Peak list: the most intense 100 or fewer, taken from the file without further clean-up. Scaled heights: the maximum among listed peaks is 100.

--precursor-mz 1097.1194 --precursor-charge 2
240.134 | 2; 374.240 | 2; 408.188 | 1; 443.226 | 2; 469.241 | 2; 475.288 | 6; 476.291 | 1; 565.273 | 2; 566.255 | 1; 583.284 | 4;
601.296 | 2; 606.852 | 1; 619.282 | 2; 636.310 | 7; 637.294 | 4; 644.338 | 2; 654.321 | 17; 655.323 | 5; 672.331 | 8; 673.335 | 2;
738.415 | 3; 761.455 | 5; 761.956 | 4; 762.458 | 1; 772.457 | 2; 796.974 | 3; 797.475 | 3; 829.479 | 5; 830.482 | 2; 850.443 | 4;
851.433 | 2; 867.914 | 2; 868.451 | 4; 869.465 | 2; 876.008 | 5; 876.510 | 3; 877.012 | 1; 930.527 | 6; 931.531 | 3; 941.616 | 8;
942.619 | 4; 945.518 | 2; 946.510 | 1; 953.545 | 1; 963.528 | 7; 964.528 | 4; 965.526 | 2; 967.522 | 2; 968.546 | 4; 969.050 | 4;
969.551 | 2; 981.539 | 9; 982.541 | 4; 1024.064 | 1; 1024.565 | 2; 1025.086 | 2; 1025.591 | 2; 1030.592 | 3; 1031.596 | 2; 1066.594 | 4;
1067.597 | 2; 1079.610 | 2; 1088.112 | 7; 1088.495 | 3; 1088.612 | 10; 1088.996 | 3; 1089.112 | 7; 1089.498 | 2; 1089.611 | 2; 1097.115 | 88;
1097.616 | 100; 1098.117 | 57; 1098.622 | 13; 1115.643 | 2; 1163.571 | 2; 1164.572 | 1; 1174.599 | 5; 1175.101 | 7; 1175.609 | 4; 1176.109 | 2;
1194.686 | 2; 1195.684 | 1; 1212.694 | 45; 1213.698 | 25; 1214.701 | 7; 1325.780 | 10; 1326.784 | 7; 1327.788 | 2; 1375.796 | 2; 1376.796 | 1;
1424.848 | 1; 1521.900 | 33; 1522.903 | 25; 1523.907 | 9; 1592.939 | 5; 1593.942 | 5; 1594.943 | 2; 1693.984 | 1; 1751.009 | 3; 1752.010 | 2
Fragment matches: y3 = 374.240; y4 = 475.288; y7 = 772.457; y8 = 829.479; y9 = 930.527; y11 = 1115.643; y12 = 1212.694; y12^2 = 606.852; y13 = 1325.780; y14 = 1424.848; y15 = 1521.900; y15^2 = 761.455; y16 = 1592.939; y16^2 = 796.974; y17 = 1693.984; y18 = 1751.009; y18^2 = 876.008; y20^2 = 968.546; y21^2 = 1025.086; b5 = 443.226; b7 = 601.296; b8 = 672.331; b10 = 868.451; b11 = 981.539; b22^2 = 1024.064; y12-H2O = 1194.686; b3-H2O = 240.134; b7-H2O = 583.284; b8-H2O = 654.321; b10-H2O = 850.443; b10-NH3 = 851.433; b11-H2O = 963.528; a8 = 644.338; a11 = 953.545; precursor-H2O^2 = 1088.112; precursor^2 = 1097.115; y4+i = 476.291; b8-H2O+i = 655.323; b8+i = 673.335; y15^2+i = 761.956; y15^2+2i = 762.458; y16^2+i = 797.475; y8+i = 830.482; y18^2+i = 876.510; y18^2+2i = 877.012; y9+i = 931.531; b11-H2O+i = 964.528; b11-H2O+2i = 965.526; y20^2+i = 969.050; y20^2+2i = 969.551; b11+i = 982.541; b22^2+i = 1024.565; y21^2+i = 1025.591; precursor-H2O^2+i = 1088.612; precursor-H2O^2+2i = 1089.112; precursor-H2O^2+3i = 1089.611; precursor^2+i = 1097.616; precursor^2+2i = 1098.117; precursor^2+3i = 1098.622; y12-H2O+i = 1195.684; y12+i = 1213.698; y12+2i = 1214.701; y13+i = 1326.784; y13+2i = 1327.788; y15+i = 1522.903; y15+2i = 1523.907; y16+i = 1593.942; y16+2i = 1594.943; y18+i = 1752.010
What it could be:
1) GSLGQGTAPVLPGKTGPTVTQVK: 99%
Modifications: none | Molecular formula: C96H165N27O31 | Source protein: Treacle protein (TCOF1, Q13428) | Residues whose order the peaks leave open: G1-S2, G4-Q5, G13-K14, P17-V19, Q21-V22

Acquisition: This sample is of Homo sapiens origin. Sample details: strain: HEK293T; material: cells; treatment: control immunoprecipitation. Peptides were produced with trypsin as the protease. MS/MS fragmentation: HCD.